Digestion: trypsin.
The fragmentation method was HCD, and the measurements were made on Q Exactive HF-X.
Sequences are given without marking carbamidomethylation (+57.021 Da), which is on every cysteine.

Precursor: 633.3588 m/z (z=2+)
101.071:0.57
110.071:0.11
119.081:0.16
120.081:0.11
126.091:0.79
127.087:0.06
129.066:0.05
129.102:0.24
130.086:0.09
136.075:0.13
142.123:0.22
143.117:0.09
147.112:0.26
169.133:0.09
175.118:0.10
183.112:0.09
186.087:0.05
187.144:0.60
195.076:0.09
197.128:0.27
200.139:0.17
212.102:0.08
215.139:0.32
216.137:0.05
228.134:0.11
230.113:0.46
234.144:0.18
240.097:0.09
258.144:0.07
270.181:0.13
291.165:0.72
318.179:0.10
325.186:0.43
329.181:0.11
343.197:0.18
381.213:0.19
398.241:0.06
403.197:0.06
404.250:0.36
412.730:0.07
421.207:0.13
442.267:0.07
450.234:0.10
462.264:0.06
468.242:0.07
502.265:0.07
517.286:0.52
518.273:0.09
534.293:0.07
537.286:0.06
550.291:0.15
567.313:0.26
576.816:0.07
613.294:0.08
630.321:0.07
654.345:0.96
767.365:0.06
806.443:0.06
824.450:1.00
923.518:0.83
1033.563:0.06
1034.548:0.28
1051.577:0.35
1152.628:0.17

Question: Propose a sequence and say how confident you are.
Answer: ITQVK[Acetyl]SYIGSK (prob. 0.99)

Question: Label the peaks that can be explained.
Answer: 101.07 immonium Q | 126.09 immonium K(ac)-NH3 | 129.10 y(1)-H2O | 130.09 y(1)-NH3 | 136.08 immonium Y | 143.12 immonium K(ac) | 147.11 y(1) | 187.14 a(2) | 197.13 b(2)-H2O | 200.14 QV-CO internal | 212.10 TQ-H2O internal | 215.14 b(2) | 216.14 y(2)-H2O | 228.13 QV internal | 230.11 TQ internal | 234.14 y(2) | 258.14 K[Acetyl]S internal | 270.18 VK[Acetyl] internal | 291.17 y(3) | 325.19 b(3)-H2O | 329.18 TQV internal | 343.20 b(3) | 398.24 QVK[Acetyl] internal | 403.20 K[Acetyl]SY-H2O internal | 404.25 y(4) | 412.73 y(7)(2+) | 421.21 K[Acetyl]SY internal | 442.27 b(4) | 462.26 y(8)(2+) | 517.29 y(9)-H2O(2+) | 534.29 K[Acetyl]SYI internal | 550.29 y(5)-NH3 | 567.31 y(5) | 576.82 y(10)(2+) | 654.35 y(6) | 806.44 y(7)-H2O | 824.45 y(7) | 923.52 y(8) | 1033.56 y(9)-H2O | 1034.55 y(9)-NH3 | 1051.58 y(9) | 1152.63 y(10)

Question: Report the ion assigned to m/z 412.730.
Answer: The peak at m/z 412.730 belongs to y(7)(2+), i.e. the last 7 residues (KSYIGSK), charge 2+.

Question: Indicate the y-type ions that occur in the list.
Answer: y1, y2, y3, y4, y5, y6, y7, y8, y9 and y10.

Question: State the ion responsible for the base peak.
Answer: Peak at m/z 824.450, assigned y(7): the last 7 residues (KSYIGSK), charge 1+.

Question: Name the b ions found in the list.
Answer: b2, b3 and b4.